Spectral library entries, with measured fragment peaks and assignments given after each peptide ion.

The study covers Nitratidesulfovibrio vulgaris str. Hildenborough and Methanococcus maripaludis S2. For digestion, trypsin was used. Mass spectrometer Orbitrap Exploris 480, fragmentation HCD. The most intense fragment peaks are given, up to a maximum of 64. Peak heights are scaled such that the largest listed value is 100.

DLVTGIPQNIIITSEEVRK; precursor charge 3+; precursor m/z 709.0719
pic 110.072 / 9
pic 120.081 / 14
pic 129.103 / 30 [y1-H2O]
pic 136.076 / 10
pic 147.113 / 7 [y1]
pic 157.135 / 7
pic 173.129 / 9
pic 174.096 / 11
pic 175.120 / 9
pic 185.129 / 11
pic 185.165 / 7
pic 197.130 / 7
pic 201.124 / 57 [a2]
pic 226.120 / 15 [int(PQ)]
pic 229.120 / 50 [b2]
pic 240.135 / 7
pic 316.133 / 19
pic 328.189 / 13 [b3]
pic 340.162 / 12 [int(PQN)]
pic 362.206 / 12
pic 429.220 / 18
pic 453.249 / 20 [int(IPQN)]
pic 461.276 / 8
pic 536.298 / 7
pic 542.303 / 12
pic 566.332 / 8 [int(PQNII)]
pic 574.360 / 12
pic 599.330 / 7
pic 612.329 / 12
pic 616.314 / 12
pic 650.344 / 18
pic 660.372 / 10 [y5]
pic 674.022 / 24
pic 681.366 / 10
pic 702.365 / 8
pic 703.402 / 20 [prec-NH3+++]
pic 742.865 / 15
pic 747.409 / 7 [y6]
pic 755.428 / 7 [y13-NH3++]
pic 763.376 / 15
pic 763.935 / 100 [y13++]
pic 816.344 / 8
pic 816.473 / 9
pic 820.476 / 7 [y14++]
pic 843.430 / 7
pic 844.420 / 9
pic 848.451 / 18 [y7]
pic 848.985 / 6 [y15++]
pic 849.466 / 13
pic 860.488 / 9
pic 872.943 / 17
pic 876.464 / 13
pic 899.513 / 17 [y16++]
pic 914.434 / 6
pic 915.450 / 11
pic 961.536 / 34 [y8]
pic 989.547 / 13
pic 1010.532 / 10
pic 1074.625 / 29 [y9]
pic 1102.621 / 7
pic 1187.717 / 7 [y10]
pic 1301.744 / 12 [y11]
pic 1526.874 / 10 [y13]
pic 1527.847 / 7
ID confidence: high, 99%